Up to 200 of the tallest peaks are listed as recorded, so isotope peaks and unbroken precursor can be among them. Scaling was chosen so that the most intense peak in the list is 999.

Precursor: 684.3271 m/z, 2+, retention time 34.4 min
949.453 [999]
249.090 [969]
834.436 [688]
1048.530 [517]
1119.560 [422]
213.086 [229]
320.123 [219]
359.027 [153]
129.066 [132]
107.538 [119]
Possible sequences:
1. M(ox)TAVDGTETISAR	0.90
Modifications: oxidation on M1
Chemical formula: C54H94N16O23S
Monoisotopic mass: 1366.6398 Da
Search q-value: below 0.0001
Precursor neutral mass: 1366.640 Da
Matched peaks:
834.436 → y8
949.453 → y9 +D
1048.530 → y10 +V
1119.560 → y11 +A
249.090 → b2 +M(ox)T
320.123 → b3 +A

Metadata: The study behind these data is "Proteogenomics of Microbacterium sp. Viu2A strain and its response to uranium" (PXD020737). The sample material stems from Microbacterium sp. The digest was prepared with trypsin. Measured on Q Exactive HF.